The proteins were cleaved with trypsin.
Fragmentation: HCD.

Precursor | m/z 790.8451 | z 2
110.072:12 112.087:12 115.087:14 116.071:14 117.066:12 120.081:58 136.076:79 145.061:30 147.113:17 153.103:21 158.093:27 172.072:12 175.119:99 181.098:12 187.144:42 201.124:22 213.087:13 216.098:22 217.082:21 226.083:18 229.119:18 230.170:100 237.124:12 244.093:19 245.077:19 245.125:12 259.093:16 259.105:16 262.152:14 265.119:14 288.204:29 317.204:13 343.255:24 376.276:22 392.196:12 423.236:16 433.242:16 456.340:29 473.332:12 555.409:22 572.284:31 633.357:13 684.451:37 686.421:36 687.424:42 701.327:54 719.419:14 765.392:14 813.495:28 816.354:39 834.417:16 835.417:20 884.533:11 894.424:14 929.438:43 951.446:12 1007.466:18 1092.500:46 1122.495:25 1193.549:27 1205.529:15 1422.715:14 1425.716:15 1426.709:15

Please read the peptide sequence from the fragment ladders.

For precursor m/z 790.8451 and charge 2+: neutral mass 1579.676 Da.

y series (read from the C-terminus; start 19.018, water plus a proton):
y1 175.119: +156.101 = R
y2 262.152: +87.033 = S
y4 572.284: +310.132 = a gap that may be F + Y (this step gives no order)
y5 701.327: +129.043 = E
y6 816.354: +115.027 = D
y7 929.438: +113.084 = L/I
y8 1092.500: +163.062 = Y
y9 1193.549: +101.049 = T
What is left from the last y ion to MH+: 387.13 = a gap (residues unknown)

The b-ion series, read from the N-terminus, with a start of 1.007 (one proton):
b2 145.061: +144.054 = a gap that may be G + S (this step gives no order)
b3 259.105: +114.044 = N

Joining the ladders at b 259.105 and y 1193.549: 129.04 = E

Reading, N- to C-terminus: <144.054>NETYLDE<310.132>SR (unresolved stretches are given as masses). Leu and Ile weigh the same, so both are written L.

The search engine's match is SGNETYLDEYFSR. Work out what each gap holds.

144.054 = SG (calculated 144.053)
310.132 = YF (calculated 310.132)
The whole peptide comes to 1579.679 Da, against 1579.676 measured.

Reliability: high
Peak assignments: 112.087 is imm. R-NH3; 117.066 is a2; 120.081 is imm. F; 136.076 is imm. Y; 145.061 is b2; 158.093 is y1-NH3; 175.119 is y1; 245.125 is y2-NH3; 259.105 is b3; 262.152 is y2; 392.196 is y3-NH3; 572.284 is y4; 701.327 is y5; 816.354 is y6; 929.438 is y7; 1092.500 is y8; 1193.549 is y9